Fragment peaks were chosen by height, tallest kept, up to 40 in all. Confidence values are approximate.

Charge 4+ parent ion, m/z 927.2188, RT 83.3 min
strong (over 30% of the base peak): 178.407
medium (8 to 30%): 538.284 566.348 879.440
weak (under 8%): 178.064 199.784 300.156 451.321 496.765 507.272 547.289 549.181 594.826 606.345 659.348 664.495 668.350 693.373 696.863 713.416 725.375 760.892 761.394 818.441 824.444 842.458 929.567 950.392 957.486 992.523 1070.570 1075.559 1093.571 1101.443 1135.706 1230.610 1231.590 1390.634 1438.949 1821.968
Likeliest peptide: [TMTpro]-DSVSGELTLEGGALVLADQGVC[Carbamidomethyl]C[Carbamidomethyl]IDEFDK[TMTpro]
Confidence: confident
PTMs: a TMTpro tag on the N-terminus, carbamidomethylation on C22, carbamidomethylation on C23 and a TMTpro tag on K29 | Formula: C146[13C]14H259N35[15N]4O56S2 | Calculated monoisotopic mass: 3704.8410 Da | Matched intensity: 33% | Source protein: DNA replication licensing factor MCM7 (MCM7, P33993) | Location: 421-449 | Species: Homo sapiens | Precursor neutral mass: 3704.846 Da
Ions assigned: 566.348 y2; 879.440 b6; 957.486 y5; 992.523 b7; 451.321 y1; 713.416 y3; 1093.571 b8; 842.458 y4; 1075.559 b8-H2O; 1070.570 y6; 1390.634 y8; 693.373 b4; 606.345 b3; 549.181 internal C[Carbamidomethyl]C[Carbamidomethyl]ID; 824.444 y4-H2O; 300.156 internal GEL; 507.272 b2; 1230.610 y7

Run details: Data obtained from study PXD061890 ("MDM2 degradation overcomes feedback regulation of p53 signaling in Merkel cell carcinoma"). Source species: Homo sapiens. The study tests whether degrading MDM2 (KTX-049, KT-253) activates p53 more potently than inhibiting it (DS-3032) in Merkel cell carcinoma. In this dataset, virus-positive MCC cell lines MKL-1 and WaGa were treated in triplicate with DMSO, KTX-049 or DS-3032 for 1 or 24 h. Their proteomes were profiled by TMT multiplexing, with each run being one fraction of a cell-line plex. Proteins were proteolysed with trypsin. Recorded with HCD fragmentation (instrument: Orbitrap Fusion Lumos).